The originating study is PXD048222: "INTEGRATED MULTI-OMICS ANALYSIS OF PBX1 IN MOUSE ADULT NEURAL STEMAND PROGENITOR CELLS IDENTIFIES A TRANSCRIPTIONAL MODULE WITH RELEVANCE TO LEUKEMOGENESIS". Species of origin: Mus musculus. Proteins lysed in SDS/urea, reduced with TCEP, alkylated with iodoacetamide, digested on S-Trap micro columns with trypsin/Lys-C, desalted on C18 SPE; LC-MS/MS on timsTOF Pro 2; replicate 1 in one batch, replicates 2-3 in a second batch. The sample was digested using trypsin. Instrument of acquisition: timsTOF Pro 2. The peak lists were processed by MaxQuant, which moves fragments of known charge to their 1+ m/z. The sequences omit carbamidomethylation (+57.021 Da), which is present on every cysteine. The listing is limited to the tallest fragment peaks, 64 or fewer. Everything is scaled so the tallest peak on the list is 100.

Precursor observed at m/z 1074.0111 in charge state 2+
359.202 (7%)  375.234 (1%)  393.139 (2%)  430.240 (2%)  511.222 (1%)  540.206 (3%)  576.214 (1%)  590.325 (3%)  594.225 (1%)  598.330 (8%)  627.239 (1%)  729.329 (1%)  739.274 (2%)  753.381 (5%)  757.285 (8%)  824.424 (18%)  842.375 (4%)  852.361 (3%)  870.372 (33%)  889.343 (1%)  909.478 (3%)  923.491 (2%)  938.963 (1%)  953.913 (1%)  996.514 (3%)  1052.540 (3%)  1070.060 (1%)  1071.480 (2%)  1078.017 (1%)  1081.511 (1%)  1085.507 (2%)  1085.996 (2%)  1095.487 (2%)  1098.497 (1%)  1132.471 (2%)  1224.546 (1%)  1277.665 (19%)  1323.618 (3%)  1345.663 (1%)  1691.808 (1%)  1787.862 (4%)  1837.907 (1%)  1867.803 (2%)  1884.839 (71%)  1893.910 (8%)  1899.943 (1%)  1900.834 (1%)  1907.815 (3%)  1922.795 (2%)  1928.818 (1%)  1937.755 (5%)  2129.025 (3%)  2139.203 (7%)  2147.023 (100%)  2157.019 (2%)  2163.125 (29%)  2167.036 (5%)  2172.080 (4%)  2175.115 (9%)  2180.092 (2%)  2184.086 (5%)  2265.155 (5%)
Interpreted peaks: y3 +PSR (359.202); y4 +A (430.240); y6 +PA (598.330); y8 +PE (824.424); y9 +V (923.491); y10 +E (1052.540); y13 +PGA (1277.665); y17 (1787.862); b5 (594.225); b6 +Y (757.285); b7 +L (870.372); b10 +PGA (1095.487); b5-H2O (576.214); b6-H2O (739.274); b7-H2O (852.361); a7 (842.375); parent (2147.023); int(ISM[Oxidation]Y) (511.222)
Peptide candidates:
* DMISM[Oxidation]YLPGAEVPEPAAPSR	0.95
Molecular formula: C93H147N23O31S2
Theoretical neutral mass: 2146.0075 Da
Error: +0.1 ppm
Cleavages seen: 10 of 19
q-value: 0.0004
Protein: Transcription factor SOX-2 (Sox2, P48432)